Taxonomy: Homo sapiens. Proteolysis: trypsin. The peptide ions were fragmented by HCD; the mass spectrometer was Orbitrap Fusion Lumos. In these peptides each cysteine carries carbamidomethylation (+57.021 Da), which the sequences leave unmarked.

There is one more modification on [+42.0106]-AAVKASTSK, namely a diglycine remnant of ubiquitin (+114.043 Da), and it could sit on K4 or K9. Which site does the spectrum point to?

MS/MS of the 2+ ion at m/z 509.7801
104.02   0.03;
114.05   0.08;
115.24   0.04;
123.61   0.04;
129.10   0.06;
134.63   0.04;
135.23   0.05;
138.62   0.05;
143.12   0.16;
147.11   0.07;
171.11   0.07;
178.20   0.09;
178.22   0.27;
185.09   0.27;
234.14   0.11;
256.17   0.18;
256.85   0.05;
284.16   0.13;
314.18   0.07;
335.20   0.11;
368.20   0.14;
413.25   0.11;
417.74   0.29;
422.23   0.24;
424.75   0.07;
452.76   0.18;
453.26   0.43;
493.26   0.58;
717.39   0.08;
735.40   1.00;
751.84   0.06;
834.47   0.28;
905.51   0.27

It is K4, and not K9, that fits y2+ at 234.14, y4+ at 422.23 and y5+ at 493.26. Answer: K4 ([+42.0106]-AAVK[+114.0429]ASTSK).

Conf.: 99%
Explained peaks: 114.05 is b1+, 129.10 is y1-H2O+, 143.12 is int. AV-CO, 147.11 is y1+, 171.11 is int. AV, 185.09 is b2+, 234.14 is y2+, 256.17 is a3+, 284.16 is b3+, 314.18 is int. K[+114.0429]A, 335.20 is y3+, 368.20 is y6++, 413.25 is int. AVK[+114.0429], 417.74 is y7++, 422.23 is y4+, 453.26 is y8++, 493.26 is y5+, 717.39 is y6-H2O+, 735.40 is y6+, 834.47 is y7+, 905.51 is y8+